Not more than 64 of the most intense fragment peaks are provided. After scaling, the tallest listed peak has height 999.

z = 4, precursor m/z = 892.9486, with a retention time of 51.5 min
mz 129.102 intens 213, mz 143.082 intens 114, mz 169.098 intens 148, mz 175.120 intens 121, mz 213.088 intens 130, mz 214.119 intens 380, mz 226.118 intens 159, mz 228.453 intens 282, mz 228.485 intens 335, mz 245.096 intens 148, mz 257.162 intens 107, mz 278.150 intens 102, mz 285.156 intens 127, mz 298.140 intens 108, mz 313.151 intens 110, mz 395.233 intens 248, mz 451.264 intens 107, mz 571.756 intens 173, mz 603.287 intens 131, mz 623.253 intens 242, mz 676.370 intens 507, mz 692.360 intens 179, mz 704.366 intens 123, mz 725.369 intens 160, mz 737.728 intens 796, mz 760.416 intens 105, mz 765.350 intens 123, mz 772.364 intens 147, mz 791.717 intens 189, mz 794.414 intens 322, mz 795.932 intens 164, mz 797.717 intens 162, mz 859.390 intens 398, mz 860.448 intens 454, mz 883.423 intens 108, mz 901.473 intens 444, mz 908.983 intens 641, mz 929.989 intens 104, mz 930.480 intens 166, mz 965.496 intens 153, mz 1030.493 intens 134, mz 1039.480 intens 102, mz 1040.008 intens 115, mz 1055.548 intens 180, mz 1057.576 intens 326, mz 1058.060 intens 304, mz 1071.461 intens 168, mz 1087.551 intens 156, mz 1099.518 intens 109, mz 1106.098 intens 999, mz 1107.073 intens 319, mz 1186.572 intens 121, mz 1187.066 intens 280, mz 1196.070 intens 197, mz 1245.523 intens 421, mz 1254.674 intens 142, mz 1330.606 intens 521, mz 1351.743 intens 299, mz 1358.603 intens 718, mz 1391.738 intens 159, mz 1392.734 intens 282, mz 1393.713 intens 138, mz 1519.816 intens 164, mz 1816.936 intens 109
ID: VSRGDQESPDACLPPTVPEAPAPPQKPLNSQSQK [90%]
Modified residues: none; Molecular formula: C152H246N44O53S; Precursor error: +0.7 ppm; Explained intensity: 59%; Cleavages seen: 14 of 33; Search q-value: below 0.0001; Source protein: Mediator of DNA damage checkpoint protein 1 (MDC1, Q14676); Location: 1026-1059
Matched peaks:
y1-18: 129.102
b2-18: 169.098
internal PD: 213.088
internal PQ: 226.118
y2-18: 257.162
internal PEA: 298.140
b6-18^2: 313.151
internal PPQK: 451.264
b11^2: 571.756
b12^2: 623.253
y12^2: 676.370
y21^3: 737.728
y14^2: 760.416
b7: 772.364
y15^2: 795.932
b8: 859.390
y16^2: 860.448
y8: 901.473
y17^2: 908.983
y20^2: 1057.576
b10: 1071.461
y21^2: 1106.098
b12: 1245.523
y11: 1254.674
a13: 1330.606
y12: 1351.743
b13: 1358.603
y14: 1519.816
y17: 1816.936

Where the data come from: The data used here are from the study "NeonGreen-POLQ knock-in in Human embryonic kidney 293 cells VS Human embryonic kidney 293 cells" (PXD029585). Derived from Homo sapiens. Recorded for this sample: strain: HEK-293T; material: nuclear extract; extract: mNeonGreen-Trap immunoprecipitation. Protease used: trypsin. The spectra come from Orbitrap Exploris 480, and fragmentation was by HCD.